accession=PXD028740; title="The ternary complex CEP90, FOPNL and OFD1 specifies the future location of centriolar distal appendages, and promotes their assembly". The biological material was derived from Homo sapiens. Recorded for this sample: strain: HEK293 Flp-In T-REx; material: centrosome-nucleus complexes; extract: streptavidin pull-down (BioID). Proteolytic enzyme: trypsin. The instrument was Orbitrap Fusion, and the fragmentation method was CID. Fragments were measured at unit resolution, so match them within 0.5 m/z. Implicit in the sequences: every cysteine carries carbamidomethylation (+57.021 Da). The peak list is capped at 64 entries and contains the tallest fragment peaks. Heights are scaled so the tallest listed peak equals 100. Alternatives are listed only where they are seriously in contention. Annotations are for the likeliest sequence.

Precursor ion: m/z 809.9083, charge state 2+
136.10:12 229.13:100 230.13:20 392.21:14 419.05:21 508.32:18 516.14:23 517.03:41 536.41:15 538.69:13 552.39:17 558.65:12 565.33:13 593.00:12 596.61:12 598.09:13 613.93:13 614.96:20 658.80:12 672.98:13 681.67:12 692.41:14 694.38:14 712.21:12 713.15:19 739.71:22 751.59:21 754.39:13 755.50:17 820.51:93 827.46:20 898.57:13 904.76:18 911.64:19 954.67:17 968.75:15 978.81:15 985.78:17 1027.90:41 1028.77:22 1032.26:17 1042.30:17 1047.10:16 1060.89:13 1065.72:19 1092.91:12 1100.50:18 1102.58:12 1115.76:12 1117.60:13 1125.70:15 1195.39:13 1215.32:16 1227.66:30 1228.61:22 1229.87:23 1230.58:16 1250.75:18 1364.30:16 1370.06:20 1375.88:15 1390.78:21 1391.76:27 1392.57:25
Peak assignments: 229.13 y2, 1227.66 b12, 1228.61 b12 M+1, 1390.78 b13, 751.59 b7, 508.32 a5, 536.41 b5, 392.21 y3, 898.57 b8, 136.10 imm(Y)
Best hit: DPPLLSQFSGGQYPL 98%
Theoretical neutral mass: 1617.8039 Da | Bond coverage: 5 of 14 | Peptide ends: one end was not made by the enzyme | Residues whose order the peaks leave open: D1-L5, S6-Q7, S9-Q12, P14-L15